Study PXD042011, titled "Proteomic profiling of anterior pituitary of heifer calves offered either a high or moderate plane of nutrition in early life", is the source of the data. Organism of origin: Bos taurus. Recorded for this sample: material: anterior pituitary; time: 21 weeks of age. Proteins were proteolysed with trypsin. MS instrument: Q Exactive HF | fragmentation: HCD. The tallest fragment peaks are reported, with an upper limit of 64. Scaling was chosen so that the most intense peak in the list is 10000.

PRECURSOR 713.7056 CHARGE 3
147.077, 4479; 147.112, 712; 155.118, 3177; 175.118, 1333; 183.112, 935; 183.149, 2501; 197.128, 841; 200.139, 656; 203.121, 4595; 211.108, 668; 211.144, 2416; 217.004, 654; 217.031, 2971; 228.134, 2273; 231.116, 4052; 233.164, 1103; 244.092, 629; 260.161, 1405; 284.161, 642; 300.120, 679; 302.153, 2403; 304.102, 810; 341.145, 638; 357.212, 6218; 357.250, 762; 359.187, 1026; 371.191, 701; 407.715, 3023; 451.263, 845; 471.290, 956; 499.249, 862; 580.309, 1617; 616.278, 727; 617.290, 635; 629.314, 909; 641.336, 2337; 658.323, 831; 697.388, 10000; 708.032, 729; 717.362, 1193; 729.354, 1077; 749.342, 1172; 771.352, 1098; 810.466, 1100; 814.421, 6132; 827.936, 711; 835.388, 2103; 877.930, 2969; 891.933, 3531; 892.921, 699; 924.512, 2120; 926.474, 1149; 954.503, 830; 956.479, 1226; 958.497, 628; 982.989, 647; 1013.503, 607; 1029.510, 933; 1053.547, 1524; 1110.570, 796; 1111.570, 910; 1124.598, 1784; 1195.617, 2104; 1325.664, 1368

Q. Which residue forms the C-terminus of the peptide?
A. Arginine, symbol R.

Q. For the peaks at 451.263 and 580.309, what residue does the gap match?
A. Gap 129.046: glutamate (E), residue mass 129.043.

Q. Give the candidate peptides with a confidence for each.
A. LNEQGLRDIANTPHELYR (0.99)

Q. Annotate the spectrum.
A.
m/z 175.118: y1
m/z 451.263: y3
m/z 580.309: y4
m/z 717.362: y5
m/z 359.187: y5^2+
m/z 814.421: y6
m/z 407.715: y6^2+
m/z 1029.510: y8
m/z 827.936: y14^2+
m/z 956.479: y16^2+
m/z 1013.503: y17^2+
m/z 228.134: b2
m/z 926.474: b8
m/z 1110.570: b10
m/z 1325.664: b12
m/z 982.989: b17^2+
m/z 1195.617: y10-H2O
m/z 211.108: b2-NH3
m/z 200.139: a2
m/z 708.032: precursor-NH3^3+
m/z 1111.570: b10 isotope

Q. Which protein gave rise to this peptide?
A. Collagen alpha-2(VI) chain (COL6A2, A0AAA9TXG2), residues 204 to 221.

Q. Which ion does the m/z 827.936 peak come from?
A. m/z 827.936 represents y14^2+, namely the last 14 residues (GLRDIANTPHELYR), charge 2+.